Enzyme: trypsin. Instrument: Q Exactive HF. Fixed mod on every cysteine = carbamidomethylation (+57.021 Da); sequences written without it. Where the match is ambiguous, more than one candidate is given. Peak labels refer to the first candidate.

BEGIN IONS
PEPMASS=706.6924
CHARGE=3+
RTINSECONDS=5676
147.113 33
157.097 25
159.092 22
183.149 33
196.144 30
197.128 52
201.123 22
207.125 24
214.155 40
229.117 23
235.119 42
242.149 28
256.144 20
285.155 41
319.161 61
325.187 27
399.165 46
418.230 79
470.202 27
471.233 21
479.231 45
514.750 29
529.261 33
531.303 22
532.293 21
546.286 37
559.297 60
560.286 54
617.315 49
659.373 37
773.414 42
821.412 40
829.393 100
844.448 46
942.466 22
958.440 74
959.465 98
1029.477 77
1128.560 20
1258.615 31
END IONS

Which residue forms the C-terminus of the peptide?
Lysine, K.

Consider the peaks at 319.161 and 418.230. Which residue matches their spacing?
Taking the difference yields 99.069, in agreement with valine (V), residue mass 99.068.

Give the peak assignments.
147.113 → y1 +K
319.161 → y3 +GD
418.230 → y4 +V
546.286 → y5 +Q
659.373 → y6 +L
773.414 → y7 +N
844.448 → y8 +A
959.465 → y9 +D
1258.615 → y12 +DAL
242.149 → b2 +QL
529.261 → y5-17
471.233 → y9-18^2
325.187 → b3-18
559.297 → b5-18
560.286 → b5-17
958.440 → b8-17
479.231 → b8-18^2
1029.477 → b9-17
514.750 → b9-18^2
214.155 → a2
157.097 → int(VG)
201.123 → int(LD-28)
207.125 → int(PH-28)
229.117 → int(LD)
235.119 → int(PH)
285.155 → int(QVG)
399.165 → int(PWD)
470.202 → int(PWDA)
159.092 → Imm-W

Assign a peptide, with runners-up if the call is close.
QLTPHPWDALDANLQVGDK
How sure: 0.99

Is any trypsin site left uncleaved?
No, none.

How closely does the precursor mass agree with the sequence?
Theory gives m/z 706.6920; the error is then +0.6 ppm.

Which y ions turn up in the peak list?
y1, y3, y4, y5, y6, y7, y8, y9 and y12.